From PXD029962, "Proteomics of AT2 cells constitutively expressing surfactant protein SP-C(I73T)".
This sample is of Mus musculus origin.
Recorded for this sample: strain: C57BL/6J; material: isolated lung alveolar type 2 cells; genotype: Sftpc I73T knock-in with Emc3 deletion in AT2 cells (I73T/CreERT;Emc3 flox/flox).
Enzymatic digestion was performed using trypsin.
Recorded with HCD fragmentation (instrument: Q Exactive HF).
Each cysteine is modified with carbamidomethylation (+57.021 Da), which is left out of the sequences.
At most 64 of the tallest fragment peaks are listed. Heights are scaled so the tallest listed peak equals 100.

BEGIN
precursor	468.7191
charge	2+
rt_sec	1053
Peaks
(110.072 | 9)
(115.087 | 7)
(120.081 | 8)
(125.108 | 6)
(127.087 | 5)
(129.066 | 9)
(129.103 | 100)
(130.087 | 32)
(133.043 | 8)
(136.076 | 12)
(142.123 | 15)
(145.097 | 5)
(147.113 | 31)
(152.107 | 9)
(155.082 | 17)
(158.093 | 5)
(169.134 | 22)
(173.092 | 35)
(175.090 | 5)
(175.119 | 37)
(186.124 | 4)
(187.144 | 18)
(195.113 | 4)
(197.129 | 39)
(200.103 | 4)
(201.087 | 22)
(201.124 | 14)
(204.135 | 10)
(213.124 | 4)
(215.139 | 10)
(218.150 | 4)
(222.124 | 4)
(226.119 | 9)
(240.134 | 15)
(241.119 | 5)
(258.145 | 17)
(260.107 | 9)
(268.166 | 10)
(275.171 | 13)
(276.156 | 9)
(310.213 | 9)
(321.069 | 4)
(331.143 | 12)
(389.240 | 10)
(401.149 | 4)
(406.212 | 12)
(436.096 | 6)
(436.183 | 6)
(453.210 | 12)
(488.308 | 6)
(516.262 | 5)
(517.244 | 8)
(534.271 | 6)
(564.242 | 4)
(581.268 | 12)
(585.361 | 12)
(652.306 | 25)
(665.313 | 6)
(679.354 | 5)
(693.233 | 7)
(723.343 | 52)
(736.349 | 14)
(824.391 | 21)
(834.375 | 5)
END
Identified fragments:
  147.113 y1
  204.135 y2
  275.171 y3
  406.212 y4
  534.271 y5
  665.313 y6
  736.349 y7
  201.087 b2
  129.103 y1-H2O
  130.087 y1-NH3
  186.124 y2-H2O
  258.145 y3-NH3
  517.244 y5-NH3
  173.092 a2
  260.107 internal MAG
  331.143 internal AMQ
Assignment: AEAMQMAGK - 99%
Theoretical neutral mass: 935.4205 Da
Bond coverage: 7 of 8
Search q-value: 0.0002
Protein: Dihydroxyacetone phosphate acyltransferase (Gnpat, P98192)